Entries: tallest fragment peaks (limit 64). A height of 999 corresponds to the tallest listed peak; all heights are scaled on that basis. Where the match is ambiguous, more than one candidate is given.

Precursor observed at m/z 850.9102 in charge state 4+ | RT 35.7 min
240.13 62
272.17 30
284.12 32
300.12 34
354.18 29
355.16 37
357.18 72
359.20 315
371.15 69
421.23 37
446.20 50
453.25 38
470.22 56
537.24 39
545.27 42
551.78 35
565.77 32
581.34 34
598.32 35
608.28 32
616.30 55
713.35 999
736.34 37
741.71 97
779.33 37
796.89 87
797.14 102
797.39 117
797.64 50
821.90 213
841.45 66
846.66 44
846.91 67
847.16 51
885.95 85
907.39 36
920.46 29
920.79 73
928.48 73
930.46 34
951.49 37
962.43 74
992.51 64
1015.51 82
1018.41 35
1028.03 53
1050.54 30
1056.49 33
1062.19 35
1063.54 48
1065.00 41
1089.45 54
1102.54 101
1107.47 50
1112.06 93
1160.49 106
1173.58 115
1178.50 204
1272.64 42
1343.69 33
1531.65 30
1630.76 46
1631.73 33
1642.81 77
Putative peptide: ESPEGAAHQEAAPAAGGVKPSDAVASSSKPAADSPR 0.99
Monoisotopic mass: 3399.6291 Da
Precursor mass error: -5.1 ppm
Matched intensity: 90%
Bonds covered: 23 of 35
Protein's organism: Nitrospira moscoviensis
Matched peaks: 240.13 internal AAP, 272.17 y2+, 284.12 internal PEG, 300.12 internal PSD, 354.18 internal PAAGG, 355.16 internal PEGA, 357.18 y7++, 359.20 y3+, 371.15 internal SPEG, 421.23 y8++, 453.25 internal PAAGGV, 470.22 internal PSDAV, 545.27 y5+, 551.78 y11++, 616.30 y6+, 713.35 y7+, 741.71 y24+++, 779.33 b8+, 796.89 y34++++, 797.14 y34++++ iso1, 797.39 y34++++ iso2, 797.64 y34++++ iso3, 821.90 y17++, 841.45 y8+, 846.66 precursor-NH3++++, 846.91 precursor-NH3++++ iso1, 847.16 precursor-NH3++++ iso2, 885.95 y18++, 907.39 b9+, 920.46 y29+++, 920.79 y29+++ iso1, 928.48 y9+, 992.51 y21++, 1015.51 y10+, 1018.41 b10-H2O+, 1028.03 y22++, 1056.49 b23-NH3++, 1062.19 y34+++, 1063.54 y23++, 1065.00 b23++, 1089.45 b11-H2O+, 1102.54 y11+, 1107.47 b11+, 1112.06 y24++, 1160.49 b12-H2O+, 1173.58 y12+, 1178.50 b12+, 1272.64 y13+, 1343.69 y14+, 1630.76 b18+, 1642.81 y17+

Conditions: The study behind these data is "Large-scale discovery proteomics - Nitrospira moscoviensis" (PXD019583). The analysed material came from Nitrospira moscoviensis. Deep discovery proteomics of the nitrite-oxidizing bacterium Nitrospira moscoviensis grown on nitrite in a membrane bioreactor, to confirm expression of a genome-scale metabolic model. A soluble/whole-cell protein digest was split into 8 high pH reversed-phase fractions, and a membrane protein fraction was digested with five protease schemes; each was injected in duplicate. Experimental condition: run type: fraction series; strain: M-1; genome: NZ_CP011801.1; material: cells; medium: NOB mineral salts medium with nitrite; setting: membrane bioreactor, steady state; extract: soluble protein fraction, high pH reversed-phase fractionated; fraction: high pH fraction 3. Digest: trypsin. Tandem mass spectra were obtained on Q Exactive.